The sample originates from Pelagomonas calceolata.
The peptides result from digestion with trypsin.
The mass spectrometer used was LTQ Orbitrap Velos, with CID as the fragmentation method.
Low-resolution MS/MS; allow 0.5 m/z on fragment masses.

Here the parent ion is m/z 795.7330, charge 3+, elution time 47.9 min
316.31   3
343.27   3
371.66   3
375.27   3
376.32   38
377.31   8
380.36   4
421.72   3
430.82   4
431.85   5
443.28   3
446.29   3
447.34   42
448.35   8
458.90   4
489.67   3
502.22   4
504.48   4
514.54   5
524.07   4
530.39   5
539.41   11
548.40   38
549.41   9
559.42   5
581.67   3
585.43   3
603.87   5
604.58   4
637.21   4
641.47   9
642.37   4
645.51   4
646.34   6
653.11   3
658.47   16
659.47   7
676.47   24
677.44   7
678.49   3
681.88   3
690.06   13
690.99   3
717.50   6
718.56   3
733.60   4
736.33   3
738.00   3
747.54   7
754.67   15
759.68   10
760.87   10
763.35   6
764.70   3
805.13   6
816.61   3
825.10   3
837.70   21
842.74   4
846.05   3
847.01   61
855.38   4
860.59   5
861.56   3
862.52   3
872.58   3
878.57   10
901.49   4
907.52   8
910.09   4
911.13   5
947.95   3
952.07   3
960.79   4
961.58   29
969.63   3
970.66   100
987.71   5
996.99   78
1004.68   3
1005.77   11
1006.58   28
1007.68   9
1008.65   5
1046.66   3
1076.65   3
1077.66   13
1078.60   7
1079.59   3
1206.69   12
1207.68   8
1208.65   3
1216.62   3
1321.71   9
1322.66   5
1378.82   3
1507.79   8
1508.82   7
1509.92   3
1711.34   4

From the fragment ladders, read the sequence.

The precursor appears at m/z 795.7330 with charge 3+; its neutral mass is 2384.177 Da.

y series from the C-terminal end, starting value H2O + H+ (19.018):
y1 376.32: +357.30 = K(+229.16)
y2 447.34: +71.02 = A
y3 548.40: +101.06 = T
y4 676.47: +128.07 = Q
y6 878.57: +202.10 = a gap, perhaps A + M, or D + S, or T + T
Gap between the last y ion and the whole peptide (MH+): 1506.61 = an unread stretch

b ions in order from the N-terminus, measured from a proton (1.007):
b1 343.27: +342.26 = L/I with the terminal +229.16
b3 559.42: +216.15 = a gap, perhaps D + T, or E + S
b5 747.54: +188.12 = a gap, perhaps G + M, or S + T
b6 907.52: +159.98 = C(+57.02)
b7 1006.58: +99.06 = V
b8 1077.66: +71.08 = A
b9 1206.69: +129.03 = E
b10 1321.71: +115.02 = D
b11 1378.82: +57.11 = G
b12 1507.79: +128.97 = E

What the steps support is [+229.1629]-L<216.15><188.12>C[+57.0215]VAEDGE<202.10>QTAK[+229.1629]; they leave the rest open. L is written for L/I.

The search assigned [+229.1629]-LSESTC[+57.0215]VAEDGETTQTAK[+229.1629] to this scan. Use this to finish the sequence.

The gap of 216.15 is SE, calculated 216.075.
The gap of 188.12 is ST, calculated 188.080.
The gap of 202.10 is TT, calculated 202.095.
Total: 2384.178 Da calculated, 2384.177 Da from the precursor.

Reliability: 99%
Annotated peaks: {"343.27": "b1", "376.32": "y1", "377.31": "y1 isotope", "447.34": "y2", "448.35": "y2 isotope", "530.39": "y3-H2O", "539.41": "b8^2", "548.40": "y3", "549.41": "y3 isotope", "559.42": "b3", "603.87": "b9^2", "658.47": "y4-H2O", "676.47": "y4", "677.44": "y4 isotope", "690.06": "b11^2", "747.54": "b5", "754.67": "b12^2", "860.59": "y6-H2O", "878.57": "y6", "907.52": "b6", "1005.77": "b17^2", "1006.58": "b7", "1046.66": "y8-H2O", "1077.66": "b8", "1078.60": "b8 isotope", "1206.69": "b9", "1207.68": "b9 isotope", "1321.71": "b10", "1322.66": "b10 isotope", "1378.82": "b11", "1507.79": "b12", "1508.82": "b12 isotope"}